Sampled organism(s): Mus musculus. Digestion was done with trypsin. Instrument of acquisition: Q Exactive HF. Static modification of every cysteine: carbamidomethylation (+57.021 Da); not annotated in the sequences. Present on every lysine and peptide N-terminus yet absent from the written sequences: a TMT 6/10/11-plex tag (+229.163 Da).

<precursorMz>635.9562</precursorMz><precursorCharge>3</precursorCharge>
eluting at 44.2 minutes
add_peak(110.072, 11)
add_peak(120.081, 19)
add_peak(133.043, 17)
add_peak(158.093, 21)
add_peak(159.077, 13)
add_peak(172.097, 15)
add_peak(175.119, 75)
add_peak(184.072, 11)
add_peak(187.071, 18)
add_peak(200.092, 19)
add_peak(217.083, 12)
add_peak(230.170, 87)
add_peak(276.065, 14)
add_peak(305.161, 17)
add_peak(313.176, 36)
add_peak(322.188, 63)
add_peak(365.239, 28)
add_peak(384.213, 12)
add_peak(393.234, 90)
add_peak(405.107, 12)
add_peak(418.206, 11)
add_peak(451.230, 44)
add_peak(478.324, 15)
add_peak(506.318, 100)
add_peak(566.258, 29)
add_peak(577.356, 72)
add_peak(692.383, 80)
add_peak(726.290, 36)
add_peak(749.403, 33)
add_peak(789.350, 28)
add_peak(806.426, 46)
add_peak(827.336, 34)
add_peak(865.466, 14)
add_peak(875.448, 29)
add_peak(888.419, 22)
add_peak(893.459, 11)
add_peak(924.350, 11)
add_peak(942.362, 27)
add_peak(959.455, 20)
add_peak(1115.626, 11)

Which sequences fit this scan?
YLADGGSADTCDEFR
Chance of being right: 99%

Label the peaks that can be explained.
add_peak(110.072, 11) none
add_peak(120.081, 19) immonium F
add_peak(133.043, 17) immonium C(cam)
add_peak(158.093, 21) y(1)-NH3
add_peak(159.077, 13) int. SA
add_peak(172.097, 15) none
add_peak(175.119, 75) y(1)
add_peak(184.072, 11) none
add_peak(187.071, 18) int. AD
add_peak(200.092, 19) none
add_peak(217.083, 12) int. DT
add_peak(230.170, 87) intact tag
add_peak(276.065, 14) int. CD
add_peak(305.161, 17) y(2)-NH3
add_peak(313.176, 36) none
add_peak(322.188, 63) y(2)
add_peak(365.239, 28) a(1)
add_peak(384.213, 12) none
add_peak(393.234, 90) b(1)
add_peak(405.107, 12) int. CDE
add_peak(418.206, 11) none
add_peak(451.230, 44) y(3)
add_peak(478.324, 15) a(2)
add_peak(506.318, 100) b(2)
add_peak(566.258, 29) y(4)
add_peak(577.356, 72) b(3)
add_peak(692.383, 80) b(4)
add_peak(726.290, 36) y(5)
add_peak(749.403, 33) b(5)
add_peak(789.350, 28) none
add_peak(806.426, 46) b(6)
add_peak(827.336, 34) y(6)
add_peak(865.466, 14) a(7)
add_peak(875.448, 29) b(7)-H2O
add_peak(888.419, 22) none
add_peak(893.459, 11) b(7)
add_peak(924.350, 11) y(7)-H2O
add_peak(942.362, 27) y(7)
add_peak(959.455, 20) none
add_peak(1115.626, 11) none

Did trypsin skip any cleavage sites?
Zero.

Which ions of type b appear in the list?
b1, b2, b3, b4, b5, b6 and b7.

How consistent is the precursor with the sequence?
Computed m/z 635.9544, giving +2.8 ppm error.